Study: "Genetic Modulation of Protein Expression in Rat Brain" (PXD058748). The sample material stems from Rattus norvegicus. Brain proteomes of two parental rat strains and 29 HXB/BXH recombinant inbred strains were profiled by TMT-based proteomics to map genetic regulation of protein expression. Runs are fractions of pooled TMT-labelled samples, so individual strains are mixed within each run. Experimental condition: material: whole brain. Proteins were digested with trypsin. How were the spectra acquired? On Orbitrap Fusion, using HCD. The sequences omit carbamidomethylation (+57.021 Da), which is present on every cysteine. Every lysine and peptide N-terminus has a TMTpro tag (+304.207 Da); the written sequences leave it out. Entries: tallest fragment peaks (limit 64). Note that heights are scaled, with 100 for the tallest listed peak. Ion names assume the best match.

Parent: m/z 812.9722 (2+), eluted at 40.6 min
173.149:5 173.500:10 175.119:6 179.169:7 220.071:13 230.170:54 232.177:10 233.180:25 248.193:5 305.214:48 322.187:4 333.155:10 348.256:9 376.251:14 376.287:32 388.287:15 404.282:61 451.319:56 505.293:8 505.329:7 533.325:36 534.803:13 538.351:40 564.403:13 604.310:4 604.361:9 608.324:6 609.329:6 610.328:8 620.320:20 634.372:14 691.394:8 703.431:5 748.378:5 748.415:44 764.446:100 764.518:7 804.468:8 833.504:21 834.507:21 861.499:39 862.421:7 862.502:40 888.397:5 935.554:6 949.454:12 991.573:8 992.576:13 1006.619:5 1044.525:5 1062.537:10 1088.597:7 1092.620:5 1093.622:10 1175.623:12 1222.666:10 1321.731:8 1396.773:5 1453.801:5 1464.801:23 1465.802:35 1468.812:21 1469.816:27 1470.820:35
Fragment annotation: 305.214 tag ion; 376.287 a1; 404.282 b1; 451.319 y1; 505.329 a2; 533.325 b2; 538.351 y2; 634.372 b3; 691.394 b4; 748.415 b5; 764.446 y4; 833.504 a6; 834.507 a6 M+1; 861.499 b6; 862.502 b6 M+1; 991.573 y7; 1092.620 y8
First choice: VETGGLPESK (near certain)
Modified residues: only the fixed ones; Molecular formula: C59[13C]14H123N13[15N]4O23; Precursor error: -1.9 ppm; Intensity explained: 51%; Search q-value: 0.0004; Order not fixed by the main ion series: P7-E8